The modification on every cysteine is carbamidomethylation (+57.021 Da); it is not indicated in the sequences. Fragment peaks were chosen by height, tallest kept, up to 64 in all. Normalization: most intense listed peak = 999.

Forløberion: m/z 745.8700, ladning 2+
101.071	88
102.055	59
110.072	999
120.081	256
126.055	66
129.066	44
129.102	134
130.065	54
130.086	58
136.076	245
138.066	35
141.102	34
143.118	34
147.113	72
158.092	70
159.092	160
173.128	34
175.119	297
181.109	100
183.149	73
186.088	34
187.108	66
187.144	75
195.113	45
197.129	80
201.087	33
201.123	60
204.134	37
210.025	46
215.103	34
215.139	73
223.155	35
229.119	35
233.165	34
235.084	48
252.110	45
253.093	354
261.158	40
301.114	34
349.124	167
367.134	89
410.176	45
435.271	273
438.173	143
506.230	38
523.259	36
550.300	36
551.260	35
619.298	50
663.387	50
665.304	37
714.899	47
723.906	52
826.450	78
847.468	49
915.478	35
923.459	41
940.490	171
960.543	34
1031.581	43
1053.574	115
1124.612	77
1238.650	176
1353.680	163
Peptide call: HDNAINYLDFLR - 99%
Molecular formula: C67H99N19O20 | Calculated mass: 1489.7314 Da | Measured neutral mass: 1489.725 Da | Residues the ladder does not order: F10-L11
Peak assignments: imm. H 110.07 | imm. F 120.08 | imm. Y 136.08 | y1-17 158.09 | y1 175.12 | internal NA 186.09 | internal LD-28 201.12 | internal LD 229.12 | internal FL-28 233.17 | b2-18 235.08 | b2 253.09 | internal FL 261.16 | internal DNA 301.11 | b3-18 349.12 | b3 367.13 | a4 410.18 | y3 435.27 | b4 438.17 | a5 523.26 | y4 550.30 | b5 551.26 | y5 663.39 | b6 665.30 | y6 826.45 | y7-17 923.46 | y7 940.49 | y8 1053.57 | y9 1124.61 | y10 1238.65 | y11 1353.68

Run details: This one is from Homo sapiens. Sample details: material: ejaculated spermatozoa. Protease: trypsin. Peptide fragmentation: HCD.